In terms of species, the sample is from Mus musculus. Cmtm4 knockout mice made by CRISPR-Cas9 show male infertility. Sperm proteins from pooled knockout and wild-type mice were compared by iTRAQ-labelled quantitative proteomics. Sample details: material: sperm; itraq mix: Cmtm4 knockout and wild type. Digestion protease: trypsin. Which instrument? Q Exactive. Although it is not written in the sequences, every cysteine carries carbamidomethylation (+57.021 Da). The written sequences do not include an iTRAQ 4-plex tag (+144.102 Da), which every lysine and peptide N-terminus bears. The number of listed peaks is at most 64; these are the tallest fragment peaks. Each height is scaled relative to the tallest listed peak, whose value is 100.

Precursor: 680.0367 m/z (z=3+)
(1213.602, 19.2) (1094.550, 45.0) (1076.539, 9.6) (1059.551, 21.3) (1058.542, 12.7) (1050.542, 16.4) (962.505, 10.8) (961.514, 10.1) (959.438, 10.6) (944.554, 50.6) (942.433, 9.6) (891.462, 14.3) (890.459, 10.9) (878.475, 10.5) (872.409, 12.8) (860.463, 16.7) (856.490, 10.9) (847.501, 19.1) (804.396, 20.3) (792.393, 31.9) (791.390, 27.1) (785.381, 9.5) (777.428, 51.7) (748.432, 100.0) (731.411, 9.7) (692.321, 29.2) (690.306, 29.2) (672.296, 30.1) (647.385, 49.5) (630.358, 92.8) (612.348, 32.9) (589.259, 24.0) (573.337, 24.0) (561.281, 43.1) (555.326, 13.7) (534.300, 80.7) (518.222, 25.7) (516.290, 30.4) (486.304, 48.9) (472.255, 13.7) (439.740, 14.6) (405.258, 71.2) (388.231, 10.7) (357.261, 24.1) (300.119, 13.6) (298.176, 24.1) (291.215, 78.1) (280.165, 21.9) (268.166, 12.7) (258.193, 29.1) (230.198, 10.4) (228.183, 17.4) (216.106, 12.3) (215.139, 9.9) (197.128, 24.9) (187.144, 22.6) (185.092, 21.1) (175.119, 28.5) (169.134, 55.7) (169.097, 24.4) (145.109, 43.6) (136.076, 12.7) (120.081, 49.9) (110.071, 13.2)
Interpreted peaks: y1 +K = 291.215; y2 +N = 405.258; y3 +E = 534.300; y4 +I = 647.385; y5 +T = 748.432; y6 +V = 847.501; y7 +P = 944.554; y14^3 = 561.281; b1 +L = 258.193; b2 +V = 357.261; b3 +E = 486.304; b4 +S = 573.337; b5 +G = 630.358; b6 +F = 777.428; b7 +T = 878.475; b9 +TD = 1094.550; y2-17 = 388.231; y3-18 = 516.290; y5-17 = 731.411; b4-18 = 555.326; b5-18 = 612.348; b7-18 = 860.463; b8-18 = 961.514; b9-18 = 1076.539; a1 = 230.198; int(PV-28) = 169.134; int(TI-28) = 187.144; int(PV) = 197.128; int(TI) = 215.139; int(PVT-18) = 280.165; int(PVT) = 298.176; Imm-F = 120.081; tag ion = 145.109
Best match: LVESGFTTDPVTIENK
Match confidence: 99%
Mods: only the fixed ones; Calculated monoisotopic mass: 2037.0874 Da; Precursor mass error: +0.4 ppm; Matched intensity: 68%; Bonds covered: 14 of 15; Species: Mus musculus; Neutral mass: 2037.088 Da